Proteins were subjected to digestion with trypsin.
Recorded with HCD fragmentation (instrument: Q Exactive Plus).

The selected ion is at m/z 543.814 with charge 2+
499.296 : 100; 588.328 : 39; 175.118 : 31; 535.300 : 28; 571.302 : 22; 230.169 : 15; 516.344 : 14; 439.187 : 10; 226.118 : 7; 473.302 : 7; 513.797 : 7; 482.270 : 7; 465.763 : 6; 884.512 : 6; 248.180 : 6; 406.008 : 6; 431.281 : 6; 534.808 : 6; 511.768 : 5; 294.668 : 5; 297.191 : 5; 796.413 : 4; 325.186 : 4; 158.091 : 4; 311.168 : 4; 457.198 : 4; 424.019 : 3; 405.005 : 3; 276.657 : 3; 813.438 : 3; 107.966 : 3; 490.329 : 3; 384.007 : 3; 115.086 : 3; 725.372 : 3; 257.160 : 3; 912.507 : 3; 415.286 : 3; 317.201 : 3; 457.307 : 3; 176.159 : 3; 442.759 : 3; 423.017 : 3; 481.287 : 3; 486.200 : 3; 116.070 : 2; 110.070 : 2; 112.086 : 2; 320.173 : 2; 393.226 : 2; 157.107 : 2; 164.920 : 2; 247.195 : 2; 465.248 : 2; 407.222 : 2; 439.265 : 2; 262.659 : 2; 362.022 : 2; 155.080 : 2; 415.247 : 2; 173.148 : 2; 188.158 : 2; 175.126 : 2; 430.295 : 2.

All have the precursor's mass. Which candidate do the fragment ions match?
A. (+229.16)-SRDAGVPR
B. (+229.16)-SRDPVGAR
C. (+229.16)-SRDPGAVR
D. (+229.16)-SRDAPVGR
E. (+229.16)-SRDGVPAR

C, which is (+229.16)-SRDPGAVR. b and y ions matched: 6 for A, 6 for B, 8 for C, 6 for D and 6 for E.

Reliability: 0.95
Marked peaks:
mz,ion
175.118,y1
499.296,y5
317.201,b1
473.302,b2
588.328,b3
813.438,b6
407.222,b6^2
912.507,b7
157.107,y1-H2O
158.091,y1-NH3
257.160,y2-NH3
482.270,y5-NH3
571.302,b3-NH3
725.372,b5-NH3
796.413,b6-NH3
884.512,a7
534.808,p-H2O^2
535.300,p-NH3^2
155.080,internal PG
226.118,internal PGA
325.186,internal PGAV
112.086,imm R-NH3
230.169,cleaved tag